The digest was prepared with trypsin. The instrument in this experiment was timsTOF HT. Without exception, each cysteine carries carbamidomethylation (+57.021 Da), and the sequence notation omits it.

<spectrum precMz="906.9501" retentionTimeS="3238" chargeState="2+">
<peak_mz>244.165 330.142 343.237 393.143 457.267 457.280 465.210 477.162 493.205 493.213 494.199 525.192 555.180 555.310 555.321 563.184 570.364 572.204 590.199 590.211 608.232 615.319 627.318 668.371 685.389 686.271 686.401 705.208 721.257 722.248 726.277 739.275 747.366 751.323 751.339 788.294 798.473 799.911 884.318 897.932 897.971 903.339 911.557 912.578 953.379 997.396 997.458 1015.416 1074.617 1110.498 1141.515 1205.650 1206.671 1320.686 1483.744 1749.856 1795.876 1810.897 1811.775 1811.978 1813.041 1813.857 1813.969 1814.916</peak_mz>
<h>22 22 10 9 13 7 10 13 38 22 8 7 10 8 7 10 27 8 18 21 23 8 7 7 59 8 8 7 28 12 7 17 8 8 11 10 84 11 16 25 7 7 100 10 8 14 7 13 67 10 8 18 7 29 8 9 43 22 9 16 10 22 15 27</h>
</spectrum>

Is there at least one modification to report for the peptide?
The answer is no.

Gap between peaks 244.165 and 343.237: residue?
Delta = 99.072; match: valine (V) (residue mass 99.068).

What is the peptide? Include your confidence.
NTNYDMYLLDINVPK
Match confidence: 0.99

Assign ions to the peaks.
244.165 = y2 | 343.237 = y3 | 457.280 = y4 | 570.364 = y5 | 685.389 = y6 | 798.473 = y7 | 911.557 = y8 | 1074.617 = y9 | 1205.650 = y10 | 1320.686 = y11 | 1483.744 = y12 | 330.142 = b3 | 493.205 = b4 | 608.232 = b5 | 739.275 = b6 | 1015.416 = b8 | 668.371 = y6-NH3 | 590.211 = b5-H2O | 721.257 = b6-H2O | 722.248 = b6-NH3 | 884.318 = b7-H2O | 997.396 = b8-H2O | 1110.498 = b9-H2O | 465.210 = a4 | 897.932 = p-H2O 2+ | 393.143 = internal NYD

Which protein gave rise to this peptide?
DNA-binding response regulator (D1632_17245, A0A3M7L7J1), residues 42 to 56.

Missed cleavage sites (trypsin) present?
None present.

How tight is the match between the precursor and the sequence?
The m/z calculates to 906.9455, so the error is +5.1 ppm.

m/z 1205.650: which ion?
The signal at m/z 1205.650 corresponds to y10, namely the last 10 residues (MYLLDINVPK), charge 1+.